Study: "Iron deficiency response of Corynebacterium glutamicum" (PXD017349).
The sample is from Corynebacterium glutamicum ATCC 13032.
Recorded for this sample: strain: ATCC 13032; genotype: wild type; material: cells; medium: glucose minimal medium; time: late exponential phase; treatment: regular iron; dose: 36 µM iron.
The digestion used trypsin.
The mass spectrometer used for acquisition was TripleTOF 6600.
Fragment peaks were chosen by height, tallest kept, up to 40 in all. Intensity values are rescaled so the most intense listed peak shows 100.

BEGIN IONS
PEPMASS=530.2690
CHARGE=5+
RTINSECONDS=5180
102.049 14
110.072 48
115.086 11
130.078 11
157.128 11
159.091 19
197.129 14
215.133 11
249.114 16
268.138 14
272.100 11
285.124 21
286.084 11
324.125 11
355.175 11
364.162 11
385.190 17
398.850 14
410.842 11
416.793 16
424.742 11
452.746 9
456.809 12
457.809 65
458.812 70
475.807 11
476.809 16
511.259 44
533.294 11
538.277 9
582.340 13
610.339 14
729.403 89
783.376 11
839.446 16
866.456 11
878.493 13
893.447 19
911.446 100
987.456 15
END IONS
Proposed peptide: QRPEVWDVLEEAISEHPVMLNR
Confidence: strong
Not ruled out: nothing close
Calculated mass: 2646.3224 Da | Intensity explained: 45% | Bond coverage: 6 of 21 | From protein: DNA-directed RNA polymerase subunit beta' (rpoC, Q8NT25) | Residues the ladder does not order: Q1-E4, W6-D7, V8-E15, P17-V18, M19-R22
Identified fragments:
- 533.294: y4
- 729.403: y6
- 866.456: y7
- 511.259: b4
- 610.339: b5
- 911.446: b7
- 268.138: b2-NH3
- 582.340: a5
- 197.129: internal-PV
- 364.162: internal-EHP
- 110.072: imm H
- 159.091: imm W